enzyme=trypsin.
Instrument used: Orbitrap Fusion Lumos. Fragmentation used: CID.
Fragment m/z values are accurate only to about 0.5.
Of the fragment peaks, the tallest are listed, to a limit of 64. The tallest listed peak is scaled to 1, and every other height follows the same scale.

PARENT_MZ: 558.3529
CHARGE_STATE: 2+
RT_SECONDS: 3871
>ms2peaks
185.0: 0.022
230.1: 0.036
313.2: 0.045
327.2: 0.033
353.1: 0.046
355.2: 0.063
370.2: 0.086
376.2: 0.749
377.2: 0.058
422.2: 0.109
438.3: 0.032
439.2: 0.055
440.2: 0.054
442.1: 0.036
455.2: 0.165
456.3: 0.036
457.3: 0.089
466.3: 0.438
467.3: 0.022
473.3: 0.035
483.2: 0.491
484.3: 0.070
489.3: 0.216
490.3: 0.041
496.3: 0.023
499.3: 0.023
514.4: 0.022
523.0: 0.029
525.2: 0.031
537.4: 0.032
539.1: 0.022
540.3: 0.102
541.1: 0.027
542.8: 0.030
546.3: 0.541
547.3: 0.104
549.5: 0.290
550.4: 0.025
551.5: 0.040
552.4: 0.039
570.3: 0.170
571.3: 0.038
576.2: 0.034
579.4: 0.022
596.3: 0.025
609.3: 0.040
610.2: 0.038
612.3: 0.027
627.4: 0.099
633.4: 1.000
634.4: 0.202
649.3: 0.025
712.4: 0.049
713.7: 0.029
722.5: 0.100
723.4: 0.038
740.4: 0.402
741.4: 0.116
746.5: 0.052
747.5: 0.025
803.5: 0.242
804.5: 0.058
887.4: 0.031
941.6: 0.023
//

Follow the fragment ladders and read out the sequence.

At charge 2+, a precursor m/z of 558.3529 gives a neutral mass of 1114.691 Da.

y-ion ladder, read starting at the C-terminus, from H2O plus a proton (19.018):
y1 376.2: +357.2 = K(+229.16)
y2 489.3: +113.1 = L/I
y3 546.3: +57.0 = G
y4 633.4: +87.1 = S
y5 746.5: +113.1 = L/I
y6 803.5: +57.0 = G
Interval from the last y ion to the full peptide (MH+): 312.2 = a gap consistent with R + R

b series, read from the N-terminus, starting from a proton (1.007):
b ion 313.2: +312.2 = a gap consistent with R + R
b ion 370.2: +57.0 = G
b ion 483.2: +113.0 = L/I
b ion 570.3: +87.1 = S
b ion 627.4: +57.1 = G
b ion 740.4: +113.0 = L/I
From the final b ion to the whole peptide (MH+ minus water): 357.3 = K(+229.16)

These steps get as far as [312.2]GLSGLK(tmt), leaving the gaps open. L is written for L/I.

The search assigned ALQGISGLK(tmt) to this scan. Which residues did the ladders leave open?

- ALQ: calculated 312.180, observed 312.2
Peptide mass: 1114.691 Da (calculated).

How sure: 99%
Peak identities:
* 313.2 = b3
* 353.1 = b4-NH3
* 370.2 = b4
* 376.2 = y1
* 377.2 = y1 isotope
* 455.2 = a5
* 457.3 = y7-H2O++
* 466.3 = y7++
* 483.2 = b5
* 484.3 = b5 isotope
* 489.3 = y2
* 490.3 = y2 isotope
* 546.3 = y3
* 547.3 = y3 isotope
* 549.5 = precursor-H2O++
* 570.3 = b6
* 571.3 = b6 isotope
* 609.3 = b7-H2O
* 627.4 = b7
* 633.4 = y4
* 634.4 = y4 isotope
* 712.4 = a8
* 722.5 = b8-H2O
* 740.4 = b8
* 741.4 = b8 isotope
* 746.5 = y5
* 747.5 = y5 isotope
* 803.5 = y6
* 804.5 = y6 isotope